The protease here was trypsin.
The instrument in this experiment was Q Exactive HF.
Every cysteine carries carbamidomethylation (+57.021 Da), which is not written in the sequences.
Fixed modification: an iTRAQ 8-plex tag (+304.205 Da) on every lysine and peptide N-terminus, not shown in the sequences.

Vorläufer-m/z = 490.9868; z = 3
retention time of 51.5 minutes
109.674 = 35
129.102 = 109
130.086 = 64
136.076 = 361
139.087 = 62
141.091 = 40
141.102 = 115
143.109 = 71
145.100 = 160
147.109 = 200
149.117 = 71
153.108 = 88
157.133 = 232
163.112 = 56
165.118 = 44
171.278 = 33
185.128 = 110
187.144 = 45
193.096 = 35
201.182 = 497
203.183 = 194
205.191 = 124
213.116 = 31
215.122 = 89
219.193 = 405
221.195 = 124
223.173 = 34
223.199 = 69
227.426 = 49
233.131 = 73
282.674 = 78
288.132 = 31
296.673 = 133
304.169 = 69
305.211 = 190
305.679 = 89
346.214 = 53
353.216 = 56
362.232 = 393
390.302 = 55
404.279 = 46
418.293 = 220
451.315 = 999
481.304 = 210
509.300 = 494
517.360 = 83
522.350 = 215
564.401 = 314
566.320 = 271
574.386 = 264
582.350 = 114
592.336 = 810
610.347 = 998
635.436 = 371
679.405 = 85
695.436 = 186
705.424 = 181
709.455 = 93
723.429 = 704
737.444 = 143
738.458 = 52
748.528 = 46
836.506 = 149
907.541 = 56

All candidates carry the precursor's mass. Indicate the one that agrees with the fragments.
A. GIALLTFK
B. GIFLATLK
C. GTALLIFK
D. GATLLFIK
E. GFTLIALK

Choice E, GFTLIALK.

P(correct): 99%
Peak annotations:
- 157.133: internal IA-CO
- 185.128: internal IA
- 305.211: tag ion
- 362.232: b1
- 451.315: y1
- 481.304: a2
- 509.300: b2
- 564.401: y2
- 582.350: a3
- 592.336: b3-H2O
- 610.347: b3
- 635.436: y3
- 695.436: a4
- 705.424: b4-H2O
- 723.429: b4
- 748.528: y4
- 836.506: b5
- 907.541: b6